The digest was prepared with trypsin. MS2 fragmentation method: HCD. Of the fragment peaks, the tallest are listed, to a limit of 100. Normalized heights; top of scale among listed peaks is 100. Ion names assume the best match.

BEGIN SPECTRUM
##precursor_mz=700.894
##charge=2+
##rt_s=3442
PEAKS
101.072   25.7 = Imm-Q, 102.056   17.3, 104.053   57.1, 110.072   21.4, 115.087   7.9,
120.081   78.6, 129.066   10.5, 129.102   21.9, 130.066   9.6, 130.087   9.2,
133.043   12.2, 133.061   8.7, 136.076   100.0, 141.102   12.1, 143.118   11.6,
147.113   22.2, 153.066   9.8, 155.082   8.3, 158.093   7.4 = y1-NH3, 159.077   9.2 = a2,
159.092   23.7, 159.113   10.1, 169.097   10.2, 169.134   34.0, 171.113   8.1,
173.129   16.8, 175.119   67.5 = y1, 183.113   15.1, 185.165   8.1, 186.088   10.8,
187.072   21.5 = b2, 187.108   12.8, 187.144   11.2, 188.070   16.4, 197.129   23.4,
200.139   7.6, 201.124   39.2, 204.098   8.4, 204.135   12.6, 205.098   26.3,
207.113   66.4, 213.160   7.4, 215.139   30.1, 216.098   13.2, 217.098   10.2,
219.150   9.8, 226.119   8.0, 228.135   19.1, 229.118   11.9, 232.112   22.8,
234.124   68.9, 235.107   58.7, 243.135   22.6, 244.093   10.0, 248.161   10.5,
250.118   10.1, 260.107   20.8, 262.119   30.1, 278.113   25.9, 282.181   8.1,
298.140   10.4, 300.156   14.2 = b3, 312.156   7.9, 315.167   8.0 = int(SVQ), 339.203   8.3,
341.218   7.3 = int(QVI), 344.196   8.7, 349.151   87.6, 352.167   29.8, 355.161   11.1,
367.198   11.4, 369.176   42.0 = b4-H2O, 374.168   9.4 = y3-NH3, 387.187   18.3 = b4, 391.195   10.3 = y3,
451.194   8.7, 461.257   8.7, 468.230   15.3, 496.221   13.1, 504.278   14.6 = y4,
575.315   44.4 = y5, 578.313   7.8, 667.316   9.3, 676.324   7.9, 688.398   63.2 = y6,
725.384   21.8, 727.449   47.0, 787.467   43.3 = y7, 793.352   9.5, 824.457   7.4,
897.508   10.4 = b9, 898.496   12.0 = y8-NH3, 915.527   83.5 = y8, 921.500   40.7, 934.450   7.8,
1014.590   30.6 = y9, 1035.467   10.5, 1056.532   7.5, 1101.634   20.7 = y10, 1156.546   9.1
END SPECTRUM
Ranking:
- ADLSVQVIALTDR | very high, 99%
Chemical formula: C60H105N17O21 | Calculated monoisotopic mass: 1399.7671 Da | Intensity explained: 26% | Bonds covered: 10 of 12 | Neutral mass: 1399.773 Da